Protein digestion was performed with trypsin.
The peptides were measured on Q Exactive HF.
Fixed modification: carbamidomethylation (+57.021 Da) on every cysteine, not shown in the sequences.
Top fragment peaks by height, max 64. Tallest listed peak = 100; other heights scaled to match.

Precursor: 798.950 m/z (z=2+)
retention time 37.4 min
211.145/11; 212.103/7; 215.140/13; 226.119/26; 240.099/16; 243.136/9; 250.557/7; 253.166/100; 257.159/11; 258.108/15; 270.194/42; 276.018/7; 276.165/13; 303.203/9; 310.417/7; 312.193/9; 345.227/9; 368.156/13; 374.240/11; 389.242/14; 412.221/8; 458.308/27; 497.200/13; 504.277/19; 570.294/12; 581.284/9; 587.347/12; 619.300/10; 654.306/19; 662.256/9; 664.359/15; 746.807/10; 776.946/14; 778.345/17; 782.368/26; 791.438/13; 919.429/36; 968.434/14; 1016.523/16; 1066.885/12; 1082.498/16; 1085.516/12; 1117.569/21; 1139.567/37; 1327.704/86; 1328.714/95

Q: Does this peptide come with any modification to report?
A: No, there is none to report.

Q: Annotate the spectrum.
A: 211.145: int. PL | 215.140: int. LT | 243.136: int. EI | 253.166: b2-NH3+ | 257.159: y2-NH3+ | 270.194: b2+ | 312.193: int. PLT | 345.227: y3+ | 458.308: y4+ | 570.294: b9++ | 587.347: y5+ | 664.359: y11++ | 1016.523: y8+ | 1117.569: y9+ | 1139.567: b9+ | 1327.704: y11+ | 1328.714: y11+ M+1

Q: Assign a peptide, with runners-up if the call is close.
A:
* IRPLTWNEEIAVR | very strong, 99%

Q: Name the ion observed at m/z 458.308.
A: At m/z 458.308: y4+, corresponding to the last 4 residues (IAVR), charge 1+.

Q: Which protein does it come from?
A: Hemocytin (LOC113515727, A0ABM3N1K1), residues 2124 to 2136.